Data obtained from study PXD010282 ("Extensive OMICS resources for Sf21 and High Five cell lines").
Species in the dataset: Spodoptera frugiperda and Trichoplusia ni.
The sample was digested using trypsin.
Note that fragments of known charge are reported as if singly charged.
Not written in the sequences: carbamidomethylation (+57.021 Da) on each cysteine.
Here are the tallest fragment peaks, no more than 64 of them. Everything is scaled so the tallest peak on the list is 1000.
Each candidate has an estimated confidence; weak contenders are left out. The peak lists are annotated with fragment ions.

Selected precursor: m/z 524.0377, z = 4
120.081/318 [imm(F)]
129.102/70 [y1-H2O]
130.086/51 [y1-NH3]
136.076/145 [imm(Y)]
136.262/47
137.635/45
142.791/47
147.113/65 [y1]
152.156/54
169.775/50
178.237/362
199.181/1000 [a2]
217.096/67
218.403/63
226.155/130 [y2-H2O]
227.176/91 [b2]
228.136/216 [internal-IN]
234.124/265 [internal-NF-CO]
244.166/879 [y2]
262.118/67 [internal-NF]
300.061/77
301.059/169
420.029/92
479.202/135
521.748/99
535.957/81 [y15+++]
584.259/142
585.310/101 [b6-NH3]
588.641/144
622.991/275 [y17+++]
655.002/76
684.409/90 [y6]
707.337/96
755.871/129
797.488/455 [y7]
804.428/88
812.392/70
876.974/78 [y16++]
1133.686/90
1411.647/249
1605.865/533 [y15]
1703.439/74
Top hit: LINFGGHGYSHILNNVLPK - 0.90
Molecular formula: C97H149N27O25; Precursor mass error: -0.0 ppm; Share of listed intensity explained: 67%; Bonds covered: 7 of 18; Protein's organism: Trichoplusia ni; Observed mass: 2092.122 Da